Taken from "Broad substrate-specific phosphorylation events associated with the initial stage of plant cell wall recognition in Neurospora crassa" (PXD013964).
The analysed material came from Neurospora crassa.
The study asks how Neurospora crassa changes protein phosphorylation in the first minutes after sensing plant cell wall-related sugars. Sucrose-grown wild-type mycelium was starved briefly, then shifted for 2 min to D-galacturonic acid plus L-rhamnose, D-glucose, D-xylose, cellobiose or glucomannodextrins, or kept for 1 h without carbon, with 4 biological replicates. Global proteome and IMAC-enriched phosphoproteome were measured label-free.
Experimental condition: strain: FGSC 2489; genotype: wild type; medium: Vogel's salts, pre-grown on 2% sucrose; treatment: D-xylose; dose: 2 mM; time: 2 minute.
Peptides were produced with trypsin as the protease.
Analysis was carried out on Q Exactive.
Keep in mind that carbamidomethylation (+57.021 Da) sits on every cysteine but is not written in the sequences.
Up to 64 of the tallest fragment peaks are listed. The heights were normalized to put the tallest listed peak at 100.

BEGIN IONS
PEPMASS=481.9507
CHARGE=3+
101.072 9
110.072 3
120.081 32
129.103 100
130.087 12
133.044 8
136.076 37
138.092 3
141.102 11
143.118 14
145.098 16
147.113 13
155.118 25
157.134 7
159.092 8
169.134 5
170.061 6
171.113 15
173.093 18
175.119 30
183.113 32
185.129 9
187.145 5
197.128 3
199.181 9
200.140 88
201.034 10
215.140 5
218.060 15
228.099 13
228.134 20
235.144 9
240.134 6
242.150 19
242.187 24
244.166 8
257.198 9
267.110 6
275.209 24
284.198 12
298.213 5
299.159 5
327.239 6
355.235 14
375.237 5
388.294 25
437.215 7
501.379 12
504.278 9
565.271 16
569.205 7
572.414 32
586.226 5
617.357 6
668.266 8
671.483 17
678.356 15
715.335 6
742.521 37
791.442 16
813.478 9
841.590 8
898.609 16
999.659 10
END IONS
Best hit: NLGCTGVAVAILKK - confident
Error: +1.6 ppm
Explained intensity: 49%
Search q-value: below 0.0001
Taxon: Neurospora crassa
Observed mass: 1442.830 Da
Order not fixed by the main ion series: N1-L2, G3-C4
Interpreted peaks: 129.103 = y1-H2O | 130.087 = y1-NH3 | 133.044 = imm C(cam) | 147.113 = y1 | 200.140 = a2 | 228.134 = b2 | 242.150 = internal AVA | 257.198 = y2-H2O | 275.209 = y2 | 284.198 = internal VAI | 298.213 = internal AIL | 355.235 = internal AVAI | 388.294 = y3 | 501.379 = y4 | 572.414 = y5 | 586.226 = b6-NH3 | 671.483 = y6 | 742.521 = y7 | 841.590 = y8 | 898.609 = y9 | 999.659 = y10